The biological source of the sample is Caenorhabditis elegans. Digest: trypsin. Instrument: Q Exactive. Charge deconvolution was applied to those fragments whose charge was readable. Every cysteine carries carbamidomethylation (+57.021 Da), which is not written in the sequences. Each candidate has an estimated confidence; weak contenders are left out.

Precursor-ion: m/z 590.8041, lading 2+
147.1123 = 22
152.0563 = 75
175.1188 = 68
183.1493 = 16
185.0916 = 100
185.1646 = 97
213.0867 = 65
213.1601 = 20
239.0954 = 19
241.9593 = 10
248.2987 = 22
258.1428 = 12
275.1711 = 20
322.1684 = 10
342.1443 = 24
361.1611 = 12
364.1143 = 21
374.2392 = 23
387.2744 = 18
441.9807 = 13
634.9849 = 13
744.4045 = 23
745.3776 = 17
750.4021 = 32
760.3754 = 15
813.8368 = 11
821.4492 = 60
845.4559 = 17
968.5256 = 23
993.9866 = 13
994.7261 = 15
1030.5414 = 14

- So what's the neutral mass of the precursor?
  The calculation (m/z − 1.00728) × 2 returns 1179.594 Da.

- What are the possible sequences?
  DPFANYVVQK, probability 99%

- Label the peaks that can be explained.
  185.0916 = a(2), 213.0867 = b(2), 821.4492 = y(7), 342.1443 = b(3)-H2O, 374.2392 = y(3), 968.5256 = y(8), 147.1123 = y(1), 275.1711 = y(2), 258.1428 = y(2)-NH3

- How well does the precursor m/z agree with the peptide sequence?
  m/z (calc) = 590.8035; error = +1.0 ppm.

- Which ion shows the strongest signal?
  The identity of the m/z 185.0916 peak is a(2): the first 2 residues (DP), charge 1+, minus CO.

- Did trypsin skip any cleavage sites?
  Missed cleavages: none.